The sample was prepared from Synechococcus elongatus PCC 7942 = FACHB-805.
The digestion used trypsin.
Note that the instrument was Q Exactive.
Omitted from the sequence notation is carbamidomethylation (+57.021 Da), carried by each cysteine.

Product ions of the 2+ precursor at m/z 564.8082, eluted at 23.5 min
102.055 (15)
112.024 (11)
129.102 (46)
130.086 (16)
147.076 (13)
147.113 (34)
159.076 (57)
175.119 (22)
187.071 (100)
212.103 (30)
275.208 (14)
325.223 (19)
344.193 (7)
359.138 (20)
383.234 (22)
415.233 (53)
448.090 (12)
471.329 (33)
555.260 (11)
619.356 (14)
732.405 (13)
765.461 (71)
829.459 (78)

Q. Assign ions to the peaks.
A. 129.102 is y1-H2O; 130.086 is y1-NH3; 147.113 is y1; 159.076 is a2; 187.071 is b2; 212.103 is internal PN; 275.208 is y2; 325.223 is internal PVK; 359.138 is internal PNM[Oxidation]; 383.234 is y7-CH4SO++; 415.233 is y7++; 471.329 is y4; 555.260 is internal PNM[Oxidation]PV; 732.405 is y6; 765.461 is y7-CH4SO; 829.459 is y7

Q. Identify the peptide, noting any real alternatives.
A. DALPNM[Oxidation]PVKK [near certain, 99%]

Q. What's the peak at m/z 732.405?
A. m/z 732.405, ion y6, the last 6 residues (NMPVKK), charge 1+.

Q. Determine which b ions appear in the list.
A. b2.

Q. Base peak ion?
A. The peak at m/z 187.071 is assigned to b2, which represents the first 2 residues (DA), charge 1+.

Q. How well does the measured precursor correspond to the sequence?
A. Expected m/z 564.8077; deviation +0.9 ppm.